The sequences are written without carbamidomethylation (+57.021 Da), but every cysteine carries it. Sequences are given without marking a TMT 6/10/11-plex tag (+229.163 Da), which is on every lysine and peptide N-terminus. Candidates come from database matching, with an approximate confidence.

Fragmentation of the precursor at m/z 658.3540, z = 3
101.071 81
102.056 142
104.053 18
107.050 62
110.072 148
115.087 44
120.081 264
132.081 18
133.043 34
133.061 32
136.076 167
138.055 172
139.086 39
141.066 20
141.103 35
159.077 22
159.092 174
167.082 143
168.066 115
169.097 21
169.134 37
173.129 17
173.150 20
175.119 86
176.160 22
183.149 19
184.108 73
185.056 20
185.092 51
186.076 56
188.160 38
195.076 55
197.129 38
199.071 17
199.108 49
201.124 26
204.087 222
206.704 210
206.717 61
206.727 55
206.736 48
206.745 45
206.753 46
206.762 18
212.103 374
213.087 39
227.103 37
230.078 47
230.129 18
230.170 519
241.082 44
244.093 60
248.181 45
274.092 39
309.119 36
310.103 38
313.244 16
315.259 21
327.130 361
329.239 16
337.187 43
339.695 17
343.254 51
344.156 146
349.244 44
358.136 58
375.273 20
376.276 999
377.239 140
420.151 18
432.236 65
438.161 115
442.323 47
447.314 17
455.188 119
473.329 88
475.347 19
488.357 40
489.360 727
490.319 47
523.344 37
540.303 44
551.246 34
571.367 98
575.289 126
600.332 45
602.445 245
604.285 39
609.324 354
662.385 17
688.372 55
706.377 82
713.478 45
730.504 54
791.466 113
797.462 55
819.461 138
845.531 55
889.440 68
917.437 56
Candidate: FYS(+79.97)PLPNDQLLK - 99%
Mods: phosphorylation on S3 | Mass error: -3.8 ppm | Protein match: Bromodomain adjacent to zinc finger domain protein 2B (BAZ2B, Q9UIF8) | Protein positions: 1539-1550 | Taxon: Homo sapiens | Observed mass: 1972.040 Da | Order not shown by the fragments: S3-L5, P6-N7
Peak assignments: 101.071: imm Q | 120.081: imm F | 136.076: imm Y | 230.170: whole tag | 327.130: int PND | 349.244: a1 | 358.136: int NDQ | 376.276: y1 | 377.239: b1 | 455.188: int PNDQ | 489.360: y2 | 540.303: b2 | 602.445: y3 | 609.324: b3-H3PO4 | 706.377: b4-H3PO4 | 713.478: y4-NH3 | 730.504: y4 | 819.461: b5-H3PO4 | 845.531: y5 | 889.440: a5 | 917.437: b5

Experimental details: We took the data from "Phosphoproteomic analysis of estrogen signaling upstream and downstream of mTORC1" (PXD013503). Species sampled: Homo sapiens. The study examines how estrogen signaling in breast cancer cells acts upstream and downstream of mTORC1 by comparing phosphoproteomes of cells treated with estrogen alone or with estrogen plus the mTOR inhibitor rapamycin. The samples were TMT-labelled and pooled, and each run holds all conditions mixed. Recorded for this sample: strain: MCF-7; material: cells; mixed conditions: estrogen; estrogen plus rapamycin. Run on Q Exactive.